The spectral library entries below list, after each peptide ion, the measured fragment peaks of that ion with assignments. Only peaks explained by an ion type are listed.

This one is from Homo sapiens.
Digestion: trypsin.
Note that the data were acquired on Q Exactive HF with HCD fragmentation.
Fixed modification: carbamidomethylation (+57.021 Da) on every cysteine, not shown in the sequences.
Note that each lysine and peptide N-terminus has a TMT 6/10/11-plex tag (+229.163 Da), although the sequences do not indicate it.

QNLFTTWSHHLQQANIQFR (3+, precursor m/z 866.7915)
110.072 100 immonium H
120.081 16 immonium F
158.092 5 y1-NH3
159.092 22 immonium W
175.119 16 y1
197.103 5 int. SH-CO
223.155 11 int. HL-CO
225.098 4 int. SH
230.170 27 tag ion
242.150 4 int. LQ
247.130 3 int. HH-CO
251.150 11 int. HL
275.125 5 int. HH
305.161 3 y2-NH3
322.188 4 y2
330.234 6 a1
358.228 8 b1
450.245 5 y3
472.272 17 b2
557.361 9 a3
563.330 3 y4
585.356 22 b3
627.839 3 y10++
677.373 4 y5
704.428 5 a4
732.424 22 b4
741.377 4 b10++
748.410 9 y6
815.461 6 b5-H2O
833.472 17 b5
859.439 3 y7-NH3
876.468 13 y7
906.527 3 a6
916.509 14 b6-H2O
934.520 16 b6
987.500 7 y8-NH3
1004.527 26 y8
1092.603 5 a7
1102.590 4 b7-H2O
1117.611 30 y9
1120.599 4 b7
1189.621 9 b8-H2O
1207.631 11 b8
1254.670 12 y10
1391.732 3 y11
1478.765 3 y12
Assignment confidence: almost certain